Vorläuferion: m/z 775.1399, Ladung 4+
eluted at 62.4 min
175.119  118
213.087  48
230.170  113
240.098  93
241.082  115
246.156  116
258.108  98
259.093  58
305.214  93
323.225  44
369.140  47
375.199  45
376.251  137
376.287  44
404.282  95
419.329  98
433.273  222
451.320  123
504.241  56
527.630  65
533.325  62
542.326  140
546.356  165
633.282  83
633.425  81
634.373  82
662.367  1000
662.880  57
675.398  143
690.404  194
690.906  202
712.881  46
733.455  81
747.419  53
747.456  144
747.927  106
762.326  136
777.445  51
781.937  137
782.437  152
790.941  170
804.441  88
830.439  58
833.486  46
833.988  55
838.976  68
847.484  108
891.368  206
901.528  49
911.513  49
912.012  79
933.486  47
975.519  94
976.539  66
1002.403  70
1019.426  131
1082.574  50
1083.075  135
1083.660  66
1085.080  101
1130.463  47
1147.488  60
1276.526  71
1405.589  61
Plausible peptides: {"(tmtpro)-QLEEE(me)K(tmtpro)NSLQEQQEEEEEAR": "moderate", "(tmtpro)-QLEE(me)EK(tmtpro)NSLQEQQEEEEEAR": "very low"}
The doubt is over which residue is modified.
Protein's organism: Homo sapiens; Precursor neutral mass: 3096.530 Da
Matched peaks (top candidate): 175.119: y1, 246.156: y2, 305.214: tag ion, 375.199: y3, 433.273: b1, 504.241: y4, 546.356: b2, 633.282: y5, 675.398: b3, 690.404: b6++, 690.906: b6++ isotope, 747.419: b7++, 762.326: y6, 777.445: int. E(me)K(tmtpro)NS, 781.937: b8-H2O++, 782.437: b8-H2O++ isotope, 790.941: b8++, 804.441: b4, 838.976: b9-NH3++, 847.484: b9++, 891.368: y7, 911.513: b10++, 912.012: b10++ isotope, 1002.403: y8-NH3, 1019.426: y8, 1130.463: y9-NH3, 1147.488: y9, 1276.526: y10

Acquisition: The sample is from Homo sapiens. Proteins were digested with trypsin. Measured on Orbitrap Exploris 480 (HCD).